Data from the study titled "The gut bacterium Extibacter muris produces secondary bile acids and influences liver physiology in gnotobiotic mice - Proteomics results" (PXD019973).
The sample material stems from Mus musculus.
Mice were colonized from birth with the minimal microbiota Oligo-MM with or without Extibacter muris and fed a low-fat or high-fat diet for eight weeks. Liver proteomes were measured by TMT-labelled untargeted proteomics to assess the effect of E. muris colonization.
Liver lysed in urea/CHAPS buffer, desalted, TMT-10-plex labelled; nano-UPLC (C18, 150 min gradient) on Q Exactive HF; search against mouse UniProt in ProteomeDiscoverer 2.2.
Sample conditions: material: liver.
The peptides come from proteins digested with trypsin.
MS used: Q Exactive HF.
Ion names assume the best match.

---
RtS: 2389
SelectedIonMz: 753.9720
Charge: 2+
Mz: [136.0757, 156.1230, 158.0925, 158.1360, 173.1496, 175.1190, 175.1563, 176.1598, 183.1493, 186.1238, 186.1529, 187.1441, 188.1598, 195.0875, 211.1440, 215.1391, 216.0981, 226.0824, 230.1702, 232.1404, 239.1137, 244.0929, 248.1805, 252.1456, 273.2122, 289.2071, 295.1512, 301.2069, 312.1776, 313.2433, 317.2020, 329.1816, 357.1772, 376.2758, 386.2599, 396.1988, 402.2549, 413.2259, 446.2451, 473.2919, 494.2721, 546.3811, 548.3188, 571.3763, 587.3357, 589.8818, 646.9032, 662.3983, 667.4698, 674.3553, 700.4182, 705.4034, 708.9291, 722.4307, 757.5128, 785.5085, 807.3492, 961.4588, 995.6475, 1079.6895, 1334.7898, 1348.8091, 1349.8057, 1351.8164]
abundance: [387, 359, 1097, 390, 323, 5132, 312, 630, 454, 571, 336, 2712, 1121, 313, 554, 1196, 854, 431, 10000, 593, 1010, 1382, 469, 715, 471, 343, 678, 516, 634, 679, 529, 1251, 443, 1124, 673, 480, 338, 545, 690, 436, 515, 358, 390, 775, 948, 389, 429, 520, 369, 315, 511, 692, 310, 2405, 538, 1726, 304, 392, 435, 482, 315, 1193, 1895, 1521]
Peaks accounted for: 158.0925 y1-NH3, 175.1190 y1, 187.1441 a2, 215.1391 b2, 230.1702 intact tag, 295.1512 y2-NH3, 312.1776 y2, 329.1816 b3, 396.1988 y3-NH3, 413.2259 y3, 548.3188 internal-PLVTH, 571.3763 internal-NVK(tmt), 589.8818 y8++, 646.9032 y9++, 667.4698 internal-VK(tmt)PL, 705.4034 y6-NH3, 722.4307 y6, 757.5128 a5, 785.5085 b5, 995.6475 b7, 1079.6895 y7
Candidates:
#1 TLNVK(tmt)PLVTHR 99%
Monoisotopic mass: 1505.9245 Da
Precursor mass error: +3.3 ppm
Backbone bonds with an ion: 8 of 10
Protein: Sorbitol dehydrogenase (Sord, Q64442)
Location: 315-325
Organism: Mus musculus
Measured neutral mass: 1505.929 Da